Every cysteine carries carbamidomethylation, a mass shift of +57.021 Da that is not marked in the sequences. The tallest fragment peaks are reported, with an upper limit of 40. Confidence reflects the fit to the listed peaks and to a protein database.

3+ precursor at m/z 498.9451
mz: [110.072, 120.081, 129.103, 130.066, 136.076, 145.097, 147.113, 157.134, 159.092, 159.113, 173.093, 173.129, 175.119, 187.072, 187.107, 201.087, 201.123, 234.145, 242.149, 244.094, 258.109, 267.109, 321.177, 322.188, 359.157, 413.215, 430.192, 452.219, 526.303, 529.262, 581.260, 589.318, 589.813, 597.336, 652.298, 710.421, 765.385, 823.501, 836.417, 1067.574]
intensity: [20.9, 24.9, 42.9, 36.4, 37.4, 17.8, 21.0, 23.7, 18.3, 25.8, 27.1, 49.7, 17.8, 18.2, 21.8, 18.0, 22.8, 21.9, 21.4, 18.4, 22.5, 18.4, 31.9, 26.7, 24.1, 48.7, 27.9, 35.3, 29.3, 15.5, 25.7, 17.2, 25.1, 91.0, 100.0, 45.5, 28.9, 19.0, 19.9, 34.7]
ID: VSLQDELIALHEK (confidence 99%)
Molecular formula: C66H111N17O22
Precursor error: +3.0 ppm
Bond coverage: 8 of 12
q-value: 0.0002
Source protein: Quaternary amine transport ATP-binding protein (proV, B0MJK1)
Position in protein: 172-184
Taxon: Anaerostipes caccae
Precursor neutral mass: 1493.813 Da
Order not shown by the fragments: V1-S2, L3-Q4, D5-E6, H11-E12
Ions assigned:
mz,ion
110.072,imm(H)
129.103,y1-H2O
147.113,y1
159.113,a2
187.107,b2
322.188,internal ALH
413.215,y3
526.303,y4
589.318,y10-H2O^2
597.336,y5
710.421,y6
823.501,y7
1067.574,y9
Probably co-isolated: ATDAAVEAIAEMSSK (3+, m/z 498.58): b2 173.093, y2 234.145, y3 321.177, b4 359.157, b5 430.192, y4 452.219, b6 529.262, y5 581.260, y6 652.298, y7 765.385, y8 836.417

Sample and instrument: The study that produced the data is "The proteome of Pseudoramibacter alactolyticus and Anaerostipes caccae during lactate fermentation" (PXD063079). Species listed for the study: Anaerostipes caccae and Pseudoramibacter alactolyticus. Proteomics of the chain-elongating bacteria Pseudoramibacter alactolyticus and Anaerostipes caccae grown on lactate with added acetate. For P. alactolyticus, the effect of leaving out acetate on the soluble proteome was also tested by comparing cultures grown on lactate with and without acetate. Sample details: material: cells; time: mid-exponential phase. The proteins had been digested by trypsin. Setup: Q Exactive, HCD.